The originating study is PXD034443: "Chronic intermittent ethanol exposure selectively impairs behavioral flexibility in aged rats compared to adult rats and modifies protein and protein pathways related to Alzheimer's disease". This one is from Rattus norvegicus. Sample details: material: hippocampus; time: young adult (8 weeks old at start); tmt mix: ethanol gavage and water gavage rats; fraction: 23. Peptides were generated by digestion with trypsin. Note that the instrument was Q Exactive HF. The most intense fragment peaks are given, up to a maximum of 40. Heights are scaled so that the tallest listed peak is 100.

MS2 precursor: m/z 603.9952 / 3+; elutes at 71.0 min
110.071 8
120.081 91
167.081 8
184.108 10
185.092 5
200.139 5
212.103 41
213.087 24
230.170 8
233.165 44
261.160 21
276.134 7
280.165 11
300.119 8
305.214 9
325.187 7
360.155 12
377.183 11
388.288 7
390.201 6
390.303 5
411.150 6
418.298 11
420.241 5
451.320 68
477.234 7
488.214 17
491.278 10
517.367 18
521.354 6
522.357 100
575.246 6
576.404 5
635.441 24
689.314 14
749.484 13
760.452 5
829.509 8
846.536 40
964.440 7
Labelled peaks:
120.081	Imm-F
167.081	internal SP-H2O
184.108	internal PN-CO
185.092	internal SP
212.103	internal PN
213.087	internal PD
233.165	a2
261.160	b2
276.134	internal FQ
300.119	internal SPD
305.214	tag ion
325.187	internal PNI
360.155	internal PDF
390.201	b3
451.320	y1
477.234	b4
488.214	internal PDFQ
522.357	y2
635.441	y3
689.314	b6
749.484	y4
829.509	y5-NH3
846.536	y5
964.440	b8
Peptide: FLESPDFQPNIAK(+304.21)
Confidence in the match: very strong
Modified residues: a TMTpro tag on K13 | Formula: C78[13C]7H129N17[15N]2O24 | Observed mass: 1808.964 Da | Order not fixed by the main ion series: F1-L2, P5-D6, F7-Q8